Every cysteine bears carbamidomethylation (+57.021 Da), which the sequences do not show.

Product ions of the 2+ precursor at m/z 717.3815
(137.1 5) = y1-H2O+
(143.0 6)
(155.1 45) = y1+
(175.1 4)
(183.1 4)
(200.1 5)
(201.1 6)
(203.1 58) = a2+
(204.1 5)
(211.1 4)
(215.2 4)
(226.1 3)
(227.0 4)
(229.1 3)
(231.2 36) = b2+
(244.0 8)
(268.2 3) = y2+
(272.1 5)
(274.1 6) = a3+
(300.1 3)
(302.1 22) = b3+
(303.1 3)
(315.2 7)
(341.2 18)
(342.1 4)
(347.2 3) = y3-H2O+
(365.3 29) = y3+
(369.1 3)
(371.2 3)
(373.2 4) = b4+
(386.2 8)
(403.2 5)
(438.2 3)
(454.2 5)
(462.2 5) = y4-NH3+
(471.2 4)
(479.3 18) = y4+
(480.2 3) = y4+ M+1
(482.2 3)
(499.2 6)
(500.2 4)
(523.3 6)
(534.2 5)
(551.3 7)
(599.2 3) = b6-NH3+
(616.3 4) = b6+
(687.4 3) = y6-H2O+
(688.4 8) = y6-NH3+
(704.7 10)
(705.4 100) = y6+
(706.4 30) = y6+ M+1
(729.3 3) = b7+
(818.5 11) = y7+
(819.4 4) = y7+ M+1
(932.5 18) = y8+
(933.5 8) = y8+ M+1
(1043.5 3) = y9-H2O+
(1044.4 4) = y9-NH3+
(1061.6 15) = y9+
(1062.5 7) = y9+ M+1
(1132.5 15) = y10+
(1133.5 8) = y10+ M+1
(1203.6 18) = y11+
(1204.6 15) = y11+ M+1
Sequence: VMAAENIPENPLK(+8.01) (confidence 0.99)
Modified residues: a heavy SILAC label on K13
Formula: C56[13C]6H104N14[15N]2O20S
Monoisotopic mass: 1432.7475 Da
Error: +0.6 ppm
Share of listed intensity explained: 76%
Organism: Homo sapiens
Neutral mass: 1432.748 Da

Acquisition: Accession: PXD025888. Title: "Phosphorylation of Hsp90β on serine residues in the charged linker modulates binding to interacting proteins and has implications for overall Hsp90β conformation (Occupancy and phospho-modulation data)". Sample from Homo sapiens. Instrument for these spectra: Orbitrap Fusion. Expect fragment mass errors of up to 0.5 m/z.